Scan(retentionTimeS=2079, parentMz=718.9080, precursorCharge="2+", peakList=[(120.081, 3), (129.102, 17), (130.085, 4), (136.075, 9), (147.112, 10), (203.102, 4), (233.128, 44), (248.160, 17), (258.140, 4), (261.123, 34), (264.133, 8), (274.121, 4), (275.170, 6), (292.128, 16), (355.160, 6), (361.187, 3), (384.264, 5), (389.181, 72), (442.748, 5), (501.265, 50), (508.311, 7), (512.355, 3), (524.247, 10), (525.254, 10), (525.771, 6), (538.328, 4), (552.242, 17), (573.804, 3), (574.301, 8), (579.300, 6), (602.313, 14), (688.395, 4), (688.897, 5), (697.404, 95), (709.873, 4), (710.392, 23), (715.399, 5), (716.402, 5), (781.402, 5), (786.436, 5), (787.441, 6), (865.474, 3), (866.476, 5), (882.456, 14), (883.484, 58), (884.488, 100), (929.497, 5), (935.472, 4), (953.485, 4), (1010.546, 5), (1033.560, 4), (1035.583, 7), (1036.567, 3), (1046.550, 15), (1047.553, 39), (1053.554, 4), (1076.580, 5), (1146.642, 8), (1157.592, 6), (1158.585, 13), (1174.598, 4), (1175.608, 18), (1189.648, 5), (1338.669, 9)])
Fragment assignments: [(147.11, "y1"), (248.16, "y2"), (508.31, "y4"), (781.40, "y7"), (882.46, "y8"), (1053.55, "y9"), (384.26, "b4"), (929.50, "b9"), (1076.58, "b10"), (1189.65, "b11"), (129.10, "y1-H2O"), (130.09, "y1-NH3"), (538.33, "b5-NH3"), (710.39, "p-NH3²⁺"), (120.08, "immonium F")]
First choice: KAALK[Carbamyl]TASDFITK (prob. 40%); or something else (prob. 60%)
Neutral mass: 1435.801 Da

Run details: organism=Homo sapiens. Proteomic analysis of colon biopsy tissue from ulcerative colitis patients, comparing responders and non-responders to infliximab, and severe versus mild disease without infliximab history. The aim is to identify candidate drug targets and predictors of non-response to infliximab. Conditions of this sample: material: colon biopsy tissue; clinical group: severe ulcerative colitis; treatment: none (no infliximab history). Protein digestion was performed with trypsin. Fragmentation was carried out by HCD, with Orbitrap Exploris 480 as the instrument.